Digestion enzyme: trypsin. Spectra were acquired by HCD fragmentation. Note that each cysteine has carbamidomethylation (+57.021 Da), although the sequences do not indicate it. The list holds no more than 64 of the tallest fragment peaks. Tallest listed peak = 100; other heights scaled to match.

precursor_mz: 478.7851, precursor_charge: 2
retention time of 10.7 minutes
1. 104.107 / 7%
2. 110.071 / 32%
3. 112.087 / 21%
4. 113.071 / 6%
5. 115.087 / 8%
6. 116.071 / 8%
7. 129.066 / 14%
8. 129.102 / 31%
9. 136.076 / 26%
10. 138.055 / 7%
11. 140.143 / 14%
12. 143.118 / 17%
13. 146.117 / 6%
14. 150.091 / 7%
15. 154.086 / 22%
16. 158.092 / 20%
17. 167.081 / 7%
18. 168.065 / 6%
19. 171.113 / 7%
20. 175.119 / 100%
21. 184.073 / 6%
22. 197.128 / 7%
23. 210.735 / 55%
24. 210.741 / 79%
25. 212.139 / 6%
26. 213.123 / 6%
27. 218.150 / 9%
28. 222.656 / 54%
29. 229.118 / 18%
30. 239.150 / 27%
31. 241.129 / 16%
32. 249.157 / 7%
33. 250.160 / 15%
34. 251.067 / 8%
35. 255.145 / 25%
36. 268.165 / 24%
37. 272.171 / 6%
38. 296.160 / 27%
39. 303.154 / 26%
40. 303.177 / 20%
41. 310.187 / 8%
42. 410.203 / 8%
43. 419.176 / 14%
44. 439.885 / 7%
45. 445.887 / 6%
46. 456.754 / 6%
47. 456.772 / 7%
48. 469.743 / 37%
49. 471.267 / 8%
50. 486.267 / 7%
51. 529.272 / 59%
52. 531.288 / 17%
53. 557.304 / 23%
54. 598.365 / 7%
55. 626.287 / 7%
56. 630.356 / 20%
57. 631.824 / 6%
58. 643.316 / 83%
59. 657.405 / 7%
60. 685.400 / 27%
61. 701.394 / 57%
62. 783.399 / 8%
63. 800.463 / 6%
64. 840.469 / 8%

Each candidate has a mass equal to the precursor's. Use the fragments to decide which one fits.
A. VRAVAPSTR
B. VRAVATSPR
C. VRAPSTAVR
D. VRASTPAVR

Choice B (VRAVATSPR). Number of matched b and y ions: 4 for A, 7 for B, 3 for C and 4 for D.

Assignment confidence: very high
Fragment assignments: 112.087 -> imm R-17 | 158.092 -> y1-17 | 175.119 -> y1 | 239.150 -> b2-17 | 255.145 -> y2-17 | 272.171 -> y2 | 310.187 -> b3-17 | 531.288 -> y5 | 598.365 -> b6 | 630.356 -> y6 | 657.405 -> a7 | 685.400 -> b7 | 701.394 -> y7 | 840.469 -> y8-17